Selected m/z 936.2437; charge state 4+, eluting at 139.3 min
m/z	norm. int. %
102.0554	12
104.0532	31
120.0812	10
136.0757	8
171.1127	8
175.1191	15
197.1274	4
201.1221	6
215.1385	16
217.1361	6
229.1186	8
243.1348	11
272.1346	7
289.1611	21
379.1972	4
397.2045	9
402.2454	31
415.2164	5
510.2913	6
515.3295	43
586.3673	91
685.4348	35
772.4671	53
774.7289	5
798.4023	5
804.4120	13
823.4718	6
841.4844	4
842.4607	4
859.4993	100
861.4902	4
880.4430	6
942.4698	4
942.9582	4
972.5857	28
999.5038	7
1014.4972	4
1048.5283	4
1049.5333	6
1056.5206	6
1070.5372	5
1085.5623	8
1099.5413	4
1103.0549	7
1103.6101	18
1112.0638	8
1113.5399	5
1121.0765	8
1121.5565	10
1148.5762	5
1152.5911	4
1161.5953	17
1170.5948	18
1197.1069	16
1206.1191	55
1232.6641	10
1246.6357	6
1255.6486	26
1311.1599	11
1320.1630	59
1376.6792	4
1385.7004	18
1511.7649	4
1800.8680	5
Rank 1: ELATLQQQSPEHSLTHPELTVAVEMLSSVALINR
How sure: confident, 99%
Mods: none | Calculated monoisotopic mass: 3740.9407 Da | Intensity explained: 86% | Protein match: Ras GTPase-activating-like protein IQGAP1 (Iqgap1, Q9JKF1) | Protein positions: 432-465 | Organism: Mus musculus | Precursor neutral mass: 3740.946 Da
Interpreted peaks:
m/z 102.0554: a1
m/z 104.0532: imm(M)
m/z 171.1127: int VA
m/z 175.1191: y1
m/z 201.1221: int SL
m/z 215.1385: a2
m/z 229.1186: int VE
m/z 243.1348: b2
m/z 272.1346: y2-NH3
m/z 289.1611: y2
m/z 397.2045: b4-H2O
m/z 402.2454: y3
m/z 415.2164: b4
m/z 510.2913: b5-H2O
m/z 515.3295: y4
m/z 586.3673: y5
m/z 685.4348: y6
m/z 772.4671: y7
m/z 804.4120: b22^3
m/z 841.4844: y8-H2O
m/z 859.4993: y8
m/z 880.4430: b24^3
m/z 972.5857: y9
m/z 999.5038: b9
m/z 1070.5372: b19^2
m/z 1103.6101: y10
m/z 1112.0638: b20-H2O^2
m/z 1161.5953: b21-H2O^2
m/z 1170.5948: b21^2
m/z 1197.1069: b22-H2O^2
m/z 1206.1191: b22^2
m/z 1232.6641: y11
m/z 1246.6357: b23-H2O^2
m/z 1255.6486: b23^2
m/z 1311.1599: b24-H2O^2
m/z 1320.1630: b24^2
m/z 1376.6792: b25-H2O^2
m/z 1385.7004: b25^2
m/z 1800.8680: b16

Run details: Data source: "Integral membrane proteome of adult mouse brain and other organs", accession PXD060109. The sample was sourced from Mus musculus. Sample details: genotype: wild type; material: spleen; extract: integral membrane fraction (carbonate-extracted); time: adult. Peptides were generated by digestion with trypsin.